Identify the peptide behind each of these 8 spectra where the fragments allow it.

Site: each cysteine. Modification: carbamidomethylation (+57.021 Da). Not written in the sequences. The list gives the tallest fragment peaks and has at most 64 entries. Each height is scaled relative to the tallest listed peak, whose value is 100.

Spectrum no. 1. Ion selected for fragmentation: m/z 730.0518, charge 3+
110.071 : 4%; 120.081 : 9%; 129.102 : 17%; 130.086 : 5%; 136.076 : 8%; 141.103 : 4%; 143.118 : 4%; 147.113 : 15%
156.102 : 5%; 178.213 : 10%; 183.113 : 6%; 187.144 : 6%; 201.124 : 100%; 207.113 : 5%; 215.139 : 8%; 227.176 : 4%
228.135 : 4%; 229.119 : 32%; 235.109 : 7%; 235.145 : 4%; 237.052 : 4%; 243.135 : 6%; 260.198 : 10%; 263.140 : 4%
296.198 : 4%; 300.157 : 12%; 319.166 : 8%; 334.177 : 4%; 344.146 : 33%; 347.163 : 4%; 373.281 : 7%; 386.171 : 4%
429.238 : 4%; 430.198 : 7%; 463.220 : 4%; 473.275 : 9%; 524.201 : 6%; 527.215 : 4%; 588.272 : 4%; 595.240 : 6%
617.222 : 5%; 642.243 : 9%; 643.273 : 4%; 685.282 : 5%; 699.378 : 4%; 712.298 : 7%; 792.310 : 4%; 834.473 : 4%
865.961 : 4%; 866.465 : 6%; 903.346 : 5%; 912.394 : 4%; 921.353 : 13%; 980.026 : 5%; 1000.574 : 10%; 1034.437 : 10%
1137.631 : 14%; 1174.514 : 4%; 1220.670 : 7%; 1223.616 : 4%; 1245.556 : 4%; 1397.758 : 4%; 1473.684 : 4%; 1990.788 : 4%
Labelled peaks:
* 147.113 = y(1) +K
* 260.198 = y(2) +I
* 373.281 = y(3) +L
* 187.144 = y(3)^2
* 1000.574 = y(9)
* 1137.631 = y(10) +H
* 1397.758 = y(12) +LM[Oxidation]
* 699.378 = y(12)^2
* 865.961 = y(15)^2 +AYV
* 980.026 = y(17)^2 +DL
* 229.119 = b(2) +DI
* 344.146 = b(3) +D
* 129.102 = y(1)-18
* 130.086 = y(1)-17
* 1220.670 = y(11)-64
* 201.124 = a(2)
* 207.113 = internal AY-28
* 227.176 = internal IL
* 235.109 = internal AY
* 235.145 = internal YV-28
* 263.140 = internal YV
* 300.157 = internal DLA
* 334.177 = internal AYV
* 463.220 = internal DLAY
* 110.071 = immonium H
* 136.076 = immonium Y
* 866.465 = y(15)^2 isotope
Top candidate: DIDLAYVLM[Oxidation]HDLDNGILIK picked at isotope +1 [firm, 99%]
Mods: oxidation on M9 | Calculated mass: 2186.1293 Da | Explained intensity: 62% | Bonds covered: 9 of 18 | Residues whose order the peaks leave open: D1-I2, A5-V7, L8-M9, D11-I16

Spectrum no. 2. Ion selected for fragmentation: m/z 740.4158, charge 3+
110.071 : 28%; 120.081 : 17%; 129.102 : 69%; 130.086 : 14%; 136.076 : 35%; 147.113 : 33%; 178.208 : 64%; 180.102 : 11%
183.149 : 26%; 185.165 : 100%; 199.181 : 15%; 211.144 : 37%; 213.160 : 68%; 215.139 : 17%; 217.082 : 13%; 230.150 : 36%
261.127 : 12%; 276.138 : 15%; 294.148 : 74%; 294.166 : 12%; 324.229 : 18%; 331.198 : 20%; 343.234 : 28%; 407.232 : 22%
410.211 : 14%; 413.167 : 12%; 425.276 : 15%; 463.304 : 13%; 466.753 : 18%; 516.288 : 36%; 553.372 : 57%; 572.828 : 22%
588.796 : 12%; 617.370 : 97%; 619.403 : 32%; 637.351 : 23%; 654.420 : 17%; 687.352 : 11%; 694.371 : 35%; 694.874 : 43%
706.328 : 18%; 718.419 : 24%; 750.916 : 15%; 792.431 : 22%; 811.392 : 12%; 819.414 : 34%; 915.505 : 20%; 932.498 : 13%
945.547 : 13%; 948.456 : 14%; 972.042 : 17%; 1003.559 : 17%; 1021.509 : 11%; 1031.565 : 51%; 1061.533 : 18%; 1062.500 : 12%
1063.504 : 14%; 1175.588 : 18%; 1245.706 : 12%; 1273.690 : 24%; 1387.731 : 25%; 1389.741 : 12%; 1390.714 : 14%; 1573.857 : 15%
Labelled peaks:
* 147.113 = y(1) +K
* 294.148 = y(2) +M[Oxidation]
* 407.232 = y(3) +I
* 617.370 = y(5) +PL
* 718.419 = y(6) +T
* 945.547 = y(8) +NL
* 213.160 = b(2) +VL
* 463.304 = b(4) +LH
* 619.403 = b(5) +R
* 1031.565 = b(9)
* 516.288 = b(9)^2
* 572.828 = b(10)^2 +L
* 1273.690 = b(11) +E
* 637.351 = b(11)^2
* 1387.731 = b(12) +N
* 694.371 = b(12)^2
* 750.916 = b(13)^2 +L
* 129.102 = y(1)-18
* 130.086 = y(1)-17
* 230.150 = y(2)-64
* 276.138 = y(2)-18
* 343.234 = y(3)-64
* 553.372 = y(5)-64
* 654.420 = y(6)-64
* 792.431 = b(14)-18^2
* 185.165 = a(2)
* 1003.559 = a(9)
* 1245.706 = a(11)
* 183.149 = internal PL-28
* 211.144 = internal PL
* 215.139 = internal LT
* 261.127 = internal IM[Oxidation]
* 294.166 = internal HR
* 324.229 = internal PLI
* 413.167 = internal PGEE
* 425.276 = internal LTPL
* 110.071 = immonium H
* 694.874 = b(12)^2 isotope
Top candidate: VLLHRPGEELENLTPLIM[Oxidation]K picked at isotope +1 [firm, 99%]
Mods: oxidation on M18 | Calculated mass: 2217.2191 Da | Explained intensity: 72% | Bonds covered: 12 of 18 | Residues whose order the peaks leave open: V1-L2, L3-H4, P6-E9, P15-L16

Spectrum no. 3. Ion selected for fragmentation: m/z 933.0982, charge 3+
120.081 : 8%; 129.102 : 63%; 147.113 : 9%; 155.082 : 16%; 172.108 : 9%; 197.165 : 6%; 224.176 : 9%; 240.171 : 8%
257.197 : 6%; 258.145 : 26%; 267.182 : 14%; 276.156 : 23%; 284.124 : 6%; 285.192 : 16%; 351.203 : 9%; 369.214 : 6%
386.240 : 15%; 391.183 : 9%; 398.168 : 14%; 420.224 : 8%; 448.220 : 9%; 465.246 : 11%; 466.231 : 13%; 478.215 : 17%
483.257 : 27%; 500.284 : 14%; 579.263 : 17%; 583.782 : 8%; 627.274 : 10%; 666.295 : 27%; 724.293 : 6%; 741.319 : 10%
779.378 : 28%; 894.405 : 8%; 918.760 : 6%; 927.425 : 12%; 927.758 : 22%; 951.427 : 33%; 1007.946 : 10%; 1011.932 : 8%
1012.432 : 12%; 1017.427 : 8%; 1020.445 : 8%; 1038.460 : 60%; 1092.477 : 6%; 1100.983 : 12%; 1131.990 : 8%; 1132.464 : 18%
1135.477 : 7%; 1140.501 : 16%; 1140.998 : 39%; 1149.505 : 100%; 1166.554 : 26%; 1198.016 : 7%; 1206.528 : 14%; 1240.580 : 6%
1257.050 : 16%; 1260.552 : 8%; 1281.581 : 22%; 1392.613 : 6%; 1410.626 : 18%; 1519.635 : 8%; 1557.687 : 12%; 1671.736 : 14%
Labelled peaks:
* 147.113 = y(1) +K
* 276.156 = y(2) +E
* 391.183 = y(3) +D
* 478.215 = y(4) +S
* 579.263 = y(5) +T
* 666.295 = y(6) +S
* 779.378 = y(7) +L
* 894.405 = y(8) +D
* 951.427 = y(9) +G
* 1038.460 = y(10) +S
* 1166.554 = y(11) +K
* 583.782 = y(11)^2
* 1281.581 = y(12) +D
* 1410.626 = y(13) +E
* 1557.687 = y(14) +F
* 1671.736 = y(15) +N
* 1007.946 = y(18)^2 +NTQ
* 1100.983 = y(20)^2 +GE
* 1149.505 = y(21)^2 +P
* 1240.580 = b(11)
* 129.102 = y(1)-18
* 258.145 = y(2)-18
* 1020.445 = y(10)-18
* 1392.613 = y(13)-18
* 1140.501 = y(21)-18^2
* 1140.998 = y(21)-17^2
* 1198.016 = y(22)-18^2
* 927.425 = precursor-17^3
* 155.082 = internal PG
* 284.124 = internal PGE
* 398.168 = internal PGEN
* 627.274 = internal PGENTQ
* 120.081 = immonium F
* 927.758 = precursor-17^3 isotope
Top candidate: [Acetyl]-KITN[Deamidated]PGENTQNFEDKSGDLSTSDEK [tentative, 50%]; or [Acetyl]-KITNPGENTQNFEDKSGDLSTSDEK picked at isotope +1 [tentative, 45%]

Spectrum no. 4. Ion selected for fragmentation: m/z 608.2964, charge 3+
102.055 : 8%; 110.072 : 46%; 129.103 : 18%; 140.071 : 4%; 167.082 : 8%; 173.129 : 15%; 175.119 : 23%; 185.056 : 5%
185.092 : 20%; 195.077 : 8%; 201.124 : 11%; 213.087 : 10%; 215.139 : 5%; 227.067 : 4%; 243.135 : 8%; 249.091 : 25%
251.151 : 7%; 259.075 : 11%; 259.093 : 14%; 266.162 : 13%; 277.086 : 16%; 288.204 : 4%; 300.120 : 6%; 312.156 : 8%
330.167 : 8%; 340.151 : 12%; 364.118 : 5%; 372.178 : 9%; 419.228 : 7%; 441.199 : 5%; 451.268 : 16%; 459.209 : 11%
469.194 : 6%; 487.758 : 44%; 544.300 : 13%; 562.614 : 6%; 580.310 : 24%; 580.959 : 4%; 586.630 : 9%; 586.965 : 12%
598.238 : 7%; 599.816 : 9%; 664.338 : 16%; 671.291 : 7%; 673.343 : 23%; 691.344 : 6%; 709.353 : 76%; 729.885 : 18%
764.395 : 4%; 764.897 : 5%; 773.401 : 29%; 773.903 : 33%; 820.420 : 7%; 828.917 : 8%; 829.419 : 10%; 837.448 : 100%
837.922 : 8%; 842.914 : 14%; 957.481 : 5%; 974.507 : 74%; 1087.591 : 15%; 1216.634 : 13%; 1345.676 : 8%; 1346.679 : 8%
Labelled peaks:
* 175.119 = y(1) +R
* 288.204 = y(2) +L
* 451.268 = y(3) +Y
* 580.310 = y(4) +E
* 709.353 = y(5) +E
* 837.448 = y(6) +K
* 419.228 = y(6)^2
* 974.507 = y(7) +H
* 487.758 = y(7)^2
* 1087.591 = y(8) +I
* 544.300 = y(8)^2
* 1216.634 = y(9) +E
* 1345.676 = y(10) +E
* 673.343 = y(10)^2
* 729.885 = y(11)^2 +L
* 773.401 = y(12)^2 +S
* 837.922 = y(13)^2 +E
* 277.086 = b(2) +M[Oxidation]E
* 364.118 = b(3) +S
* 691.344 = y(5)-18
* 820.420 = y(6)-17
* 957.481 = y(7)-17
* 599.816 = y(9)-18^2
* 664.338 = y(10)-18^2
* 764.395 = y(12)-18^2
* 828.917 = y(13)-18^2
* 213.087 = b(2)-64
* 259.075 = b(2)-18
* 300.120 = b(3)-64
* 671.291 = b(6)-64
* 249.091 = a(2)
* 586.630 = precursor-64^3
* 173.129 = internal SL-28
* 201.124 = internal SL
* 215.139 = internal LE-28
* 243.135 = internal LE
* 251.151 = internal IH
* 259.093 = internal EE
* 266.162 = internal HK
* 312.156 = internal ESL-18
* 330.167 = internal ESL
* 372.178 = internal LEE
* 459.209 = internal ESLE
* 102.055 = immonium E
* 110.072 = immonium H
* 586.965 = precursor-64^3 isotope
* 764.897 = y(12)-18^2 isotope
* 773.903 = y(12)^2 isotope
* 829.419 = y(13)-18^2 isotope
* 1346.679 = y(10) isotope
Top candidate: M[Oxidation]ESLEEIHKEEYLR picked at isotope +1 [firm, 99%]
Mods: oxidation on M1 | Calculated mass: 1820.8615 Da | Explained intensity: 88% | Bonds covered: 13 of 13 | Residues whose order the peaks leave open: none

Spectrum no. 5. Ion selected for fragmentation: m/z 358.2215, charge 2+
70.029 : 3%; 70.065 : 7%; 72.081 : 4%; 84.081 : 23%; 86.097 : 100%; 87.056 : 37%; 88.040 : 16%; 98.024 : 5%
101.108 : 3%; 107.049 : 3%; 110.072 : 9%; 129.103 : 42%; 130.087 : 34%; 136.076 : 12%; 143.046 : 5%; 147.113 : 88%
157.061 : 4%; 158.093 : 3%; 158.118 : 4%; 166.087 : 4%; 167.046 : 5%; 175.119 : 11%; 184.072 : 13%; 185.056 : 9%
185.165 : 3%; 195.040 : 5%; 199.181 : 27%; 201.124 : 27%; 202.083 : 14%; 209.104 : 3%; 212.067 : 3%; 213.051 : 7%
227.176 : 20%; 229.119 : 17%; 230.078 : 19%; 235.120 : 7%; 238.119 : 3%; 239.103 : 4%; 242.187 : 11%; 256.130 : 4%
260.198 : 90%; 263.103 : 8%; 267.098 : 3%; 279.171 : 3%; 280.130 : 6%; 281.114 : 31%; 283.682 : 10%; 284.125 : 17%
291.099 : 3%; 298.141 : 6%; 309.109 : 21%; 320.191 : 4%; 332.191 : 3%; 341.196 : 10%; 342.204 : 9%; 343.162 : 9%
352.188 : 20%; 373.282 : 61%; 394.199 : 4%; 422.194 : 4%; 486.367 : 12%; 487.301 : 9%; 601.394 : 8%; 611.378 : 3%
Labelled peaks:
* 147.113 = y(1) +K
* 260.198 = y(2) +L
* 373.282 = y(3) +L
* 486.367 = y(4) +L
* 601.394 = y(5) +N[Deamidated]
* 230.078 = b(3) +GGN[Deamidated]
* 343.162 = b(4) +L
* 129.103 = y(1)-18
* 130.087 = y(1)-17
* 242.187 = y(2)-18
* 212.067 = b(3)-18
* 213.051 = b(3)-17
* 87.056 = a(2)
* 202.083 = a(3)
* 199.181 = internal LL-28
* 201.124 = internal N[Deamidated]L-28
* 227.176 = internal LL
* 229.119 = internal N[Deamidated]L
* 342.204 = internal N[Deamidated]LL
* 84.081 = immonium K-17
* 86.097 = immonium L/I
* 101.108 = immonium K
Top candidate: GGN[Deamidated]LLLK [firm, 99%]
Mods: deamidation on N3 | Calculated mass: 714.4276 Da | Precursor error: +1.2 ppm | Explained intensity: 68% | Bonds covered: 5 of 6 | Residues whose order the peaks leave open: none

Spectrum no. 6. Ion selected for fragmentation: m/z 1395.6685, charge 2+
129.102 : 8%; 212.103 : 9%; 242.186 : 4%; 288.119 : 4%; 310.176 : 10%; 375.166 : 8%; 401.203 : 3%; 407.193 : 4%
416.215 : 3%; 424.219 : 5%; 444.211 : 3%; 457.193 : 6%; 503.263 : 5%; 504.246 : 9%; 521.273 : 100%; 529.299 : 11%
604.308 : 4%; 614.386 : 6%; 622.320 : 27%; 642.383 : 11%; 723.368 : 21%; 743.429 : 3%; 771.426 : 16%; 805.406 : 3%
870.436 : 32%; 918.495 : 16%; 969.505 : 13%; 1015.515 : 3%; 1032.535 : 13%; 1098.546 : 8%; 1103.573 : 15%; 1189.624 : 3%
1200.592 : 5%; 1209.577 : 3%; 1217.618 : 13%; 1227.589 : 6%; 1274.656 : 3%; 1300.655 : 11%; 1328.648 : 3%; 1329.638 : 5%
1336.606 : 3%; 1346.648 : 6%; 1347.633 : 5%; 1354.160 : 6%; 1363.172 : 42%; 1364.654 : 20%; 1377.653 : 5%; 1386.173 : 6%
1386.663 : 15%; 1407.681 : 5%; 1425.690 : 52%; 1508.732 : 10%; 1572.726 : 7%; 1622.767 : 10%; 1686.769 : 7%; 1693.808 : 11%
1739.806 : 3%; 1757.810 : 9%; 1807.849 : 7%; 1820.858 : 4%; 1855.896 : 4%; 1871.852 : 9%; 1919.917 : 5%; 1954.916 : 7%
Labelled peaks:
* 310.176 = y(2) +YK
* 424.219 = y(3) +N
* 521.273 = y(4) +P
* 622.320 = y(5) +T
* 723.368 = y(6) +T
* 870.436 = y(7) +F
* 969.505 = y(8) +V
* 1098.546 = y(9) +E
* 1227.589 = y(10) +E
* 1328.648 = y(11) +T
* 1425.690 = y(12) +P
* 1572.726 = y(13) +M[Oxidation]
* 1686.769 = y(14) +N
* 1757.810 = y(15) +A
* 1871.852 = y(16) +N
* 242.186 = b(2) +IK
* 529.299 = b(5) +GTE
* 642.383 = b(6) +I
* 771.426 = b(7) +E
* 918.495 = b(8) +F
* 1032.535 = b(9) +N
* 1103.573 = b(10) +A
* 1217.618 = b(11) +N
* 1364.654 = b(12) +M[Oxidation]
* 1919.917 = b(17)
* 129.102 = y(1)-18
* 407.193 = y(3)-17
* 503.263 = y(4)-18
* 504.246 = y(4)-17
* 604.308 = y(5)-18
* 1209.577 = y(10)-18
* 1407.681 = y(12)-18
* 1508.732 = y(13)-64
* 1622.767 = y(14)-64
* 1693.808 = y(15)-64
* 1739.806 = y(15)-18
* 1807.849 = y(16)-64
* 1954.916 = y(17)-64
* 1015.515 = b(9)-17
* 1200.592 = b(11)-17
* 1300.655 = b(12)-64
* 1346.648 = b(12)-18
* 1347.633 = b(12)-17
* 1855.896 = b(17)-64
* 614.386 = a(6)
* 743.429 = a(7)
* 1189.624 = a(11)
* 1363.172 = precursor-64^2
* 1386.173 = precursor-18^2
* 1386.663 = precursor-17^2
* 212.103 = internal PN
* 288.119 = internal GTE
* 375.166 = internal PNY
* 401.203 = internal GTEI
* 416.215 = internal KGTE
* 457.193 = internal PTEE
* 1329.638 = y(11) isotope
Top candidate: IKGTEIEFNANM[Oxidation]PTEEVFTTPNYK picked at isotope +1 [firm, 99%]
Mods: oxidation on M12 | Calculated mass: 2788.3266 Da | Explained intensity: 96% | Bonds covered: 19 of 23 | Residues whose order the peaks leave open: I1-K2, G3-E5, Y23-K24

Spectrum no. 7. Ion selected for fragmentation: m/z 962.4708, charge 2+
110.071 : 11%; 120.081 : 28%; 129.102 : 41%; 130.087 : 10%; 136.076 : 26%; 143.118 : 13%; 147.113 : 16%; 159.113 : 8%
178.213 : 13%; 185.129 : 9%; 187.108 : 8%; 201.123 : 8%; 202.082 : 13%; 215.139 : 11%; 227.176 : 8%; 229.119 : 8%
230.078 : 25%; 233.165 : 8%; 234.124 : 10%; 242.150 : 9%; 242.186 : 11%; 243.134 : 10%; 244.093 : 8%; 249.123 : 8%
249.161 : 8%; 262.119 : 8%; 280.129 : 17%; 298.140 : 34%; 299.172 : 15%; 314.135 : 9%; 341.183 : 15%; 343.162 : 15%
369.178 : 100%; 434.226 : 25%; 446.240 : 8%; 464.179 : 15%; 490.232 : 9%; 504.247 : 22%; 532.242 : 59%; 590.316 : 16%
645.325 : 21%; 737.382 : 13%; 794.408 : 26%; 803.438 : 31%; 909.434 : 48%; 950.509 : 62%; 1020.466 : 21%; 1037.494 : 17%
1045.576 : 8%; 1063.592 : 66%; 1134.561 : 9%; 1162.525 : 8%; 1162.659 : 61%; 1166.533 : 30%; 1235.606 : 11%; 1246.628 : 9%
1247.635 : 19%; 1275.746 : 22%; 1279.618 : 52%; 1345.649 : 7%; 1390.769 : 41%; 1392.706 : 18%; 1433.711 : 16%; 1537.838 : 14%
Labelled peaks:
* 147.113 = y(1) +K
* 434.226 = y(4) +SEA
* 590.316 = y(6) +GV
* 737.382 = y(7) +F
* 794.408 = y(8) +G
* 909.434 = y(9) +N[Deamidated]
* 1037.494 = y(10) +Q
* 1166.533 = y(11) +E
* 1279.618 = y(12) +L
* 1392.706 = y(13) +I
* 298.140 = b(3) +[Gln->pyro-Glu]-QSV
* 369.178 = b(4) +A
* 532.242 = b(5) +Y
* 645.325 = b(6) +I
* 129.102 = y(1)-18
* 130.087 = y(1)-17
* 201.123 = y(2)-17
* 1020.466 = y(10)-17
* 280.129 = b(3)-18
* 341.183 = a(4)
* 504.247 = a(5)
* 159.113 = internal SV-28
* 187.108 = internal SV
* 215.139 = internal LE-28
* 227.176 = internal IL
* 243.134 = internal LE
* 244.093 = internal QN[Deamidated]
* 262.119 = internal GFG
* 120.081 = immonium F
* 136.076 = immonium Y
Top candidate: [Gln->pyro-Glu]-QSVAYILEQN[Deamidated]GFGVSEAK [firm, 99%]
Mods: cyclisation to pyroglutamate on the N-terminus and deamidation on N10 | Calculated mass: 1922.9262 Da | Precursor error: +0.5 ppm | Explained intensity: 55% | Bonds covered: 12 of 17 | Residues whose order the peaks leave open: Q1-V3, G13-V14, S15-A17

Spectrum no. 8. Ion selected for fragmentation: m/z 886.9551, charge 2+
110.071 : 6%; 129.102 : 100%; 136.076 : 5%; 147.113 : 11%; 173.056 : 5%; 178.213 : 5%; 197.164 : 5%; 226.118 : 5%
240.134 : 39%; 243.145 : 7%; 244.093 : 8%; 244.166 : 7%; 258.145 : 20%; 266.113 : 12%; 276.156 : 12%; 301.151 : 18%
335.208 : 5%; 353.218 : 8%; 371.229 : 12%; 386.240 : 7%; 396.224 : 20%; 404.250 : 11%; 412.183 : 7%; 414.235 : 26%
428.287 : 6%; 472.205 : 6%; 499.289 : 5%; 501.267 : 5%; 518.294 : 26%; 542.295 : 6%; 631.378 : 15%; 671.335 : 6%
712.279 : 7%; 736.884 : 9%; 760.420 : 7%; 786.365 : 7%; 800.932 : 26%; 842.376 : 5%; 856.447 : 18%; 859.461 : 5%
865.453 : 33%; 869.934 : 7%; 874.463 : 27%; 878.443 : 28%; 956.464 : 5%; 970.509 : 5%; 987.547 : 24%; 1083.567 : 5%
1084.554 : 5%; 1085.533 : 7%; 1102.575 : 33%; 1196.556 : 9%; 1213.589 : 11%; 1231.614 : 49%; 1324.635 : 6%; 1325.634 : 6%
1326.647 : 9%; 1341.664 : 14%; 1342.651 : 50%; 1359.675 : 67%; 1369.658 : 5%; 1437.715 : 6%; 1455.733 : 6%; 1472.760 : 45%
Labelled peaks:
* 147.113 = y(1) +K
* 276.156 = y(2) +E
* 404.250 = y(3) +K
* 518.294 = y(4) +N
* 631.378 = y(5) +I
* 760.420 = y(6) +E
* 874.463 = y(7) +N
* 987.547 = y(8) +I
* 1102.575 = y(9) +D
* 1231.614 = y(10) +E
* 1359.675 = y(11) +Q
* 1472.760 = y(12) +I
* 736.884 = y(12)^2
* 800.932 = y(13)^2 +K
* 129.102 = y(1)-18
* 258.145 = y(2)-18
* 386.240 = y(3)-18
* 501.267 = y(4)-17
* 856.447 = y(7)-18
* 1084.554 = y(9)-18
* 1341.664 = y(11)-18
* 1342.651 = y(11)-17
* 671.335 = y(11)-18^2
* 1455.733 = y(12)-17
* 243.145 = internal NK
* 244.093 = internal NE
* 472.205 = internal EDIN
* 499.289 = internal KIQE
Top candidate: [Acetyl]-EKIQEDINEINKEK picked at isotope +1 [firm, 99%]
Mods: acetylation on the N-terminus | Calculated mass: 1770.9000 Da | Explained intensity: 63% | Bonds covered: 13 of 13 | Residues whose order the peaks leave open: none

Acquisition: The sample derives from Borreliella burgdorferi. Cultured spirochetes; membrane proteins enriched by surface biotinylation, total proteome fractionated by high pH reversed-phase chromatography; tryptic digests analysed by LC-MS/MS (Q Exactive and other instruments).